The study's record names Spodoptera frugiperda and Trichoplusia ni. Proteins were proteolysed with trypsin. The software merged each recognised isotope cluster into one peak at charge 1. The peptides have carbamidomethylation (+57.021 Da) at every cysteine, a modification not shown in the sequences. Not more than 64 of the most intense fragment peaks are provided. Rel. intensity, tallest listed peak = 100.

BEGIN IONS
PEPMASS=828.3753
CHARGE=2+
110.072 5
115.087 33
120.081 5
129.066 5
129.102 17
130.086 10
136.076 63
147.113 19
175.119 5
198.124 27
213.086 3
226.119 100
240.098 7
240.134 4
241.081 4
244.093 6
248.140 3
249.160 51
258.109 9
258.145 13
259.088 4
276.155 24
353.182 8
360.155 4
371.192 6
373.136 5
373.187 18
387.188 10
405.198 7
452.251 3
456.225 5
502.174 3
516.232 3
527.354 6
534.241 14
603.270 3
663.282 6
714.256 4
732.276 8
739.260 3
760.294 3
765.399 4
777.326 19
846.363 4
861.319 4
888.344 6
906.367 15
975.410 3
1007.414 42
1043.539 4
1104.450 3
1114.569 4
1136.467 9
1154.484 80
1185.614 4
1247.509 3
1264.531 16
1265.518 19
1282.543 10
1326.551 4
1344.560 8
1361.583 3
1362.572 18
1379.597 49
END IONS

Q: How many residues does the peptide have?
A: 13 residues in total.

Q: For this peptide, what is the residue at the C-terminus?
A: It is lysine (K).

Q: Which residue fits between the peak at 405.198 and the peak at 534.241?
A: Spacing 129.043 -> glutamate (E), residue mass 129.043.

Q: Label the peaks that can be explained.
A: y1 at 147.113 | y2 at 276.155 | y3 at 405.198 | y4 at 534.241 | y5 at 663.282 | y6 at 777.326 | y7 at 906.367 | y8 at 1007.414 | y9 at 1154.484 | y10 at 1282.543 | y11 at 1379.597 | y1-H2O at 129.102 | y1-NH3 at 130.086 | y2-H2O at 258.145 | y3-H2O at 387.188 | y4-H2O at 516.232 | y6-NH3 at 760.294 | y9-H2O at 1136.467 | y10-H2O at 1264.531 | y10-NH3 at 1265.518 | y11-H2O at 1361.583 | b11-H2O at 1362.572 | a2 at 249.160 | int. PQ-CO at 198.124 | int. PQ at 226.119 | int. EN at 244.093 | int. ENE at 373.136 | int. PQF at 373.187 | int. ENEE at 502.174 | F immonium at 120.081 | Y immonium at 136.076

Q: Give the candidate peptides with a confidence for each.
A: YLPQFTENEEEEK - firm, 99%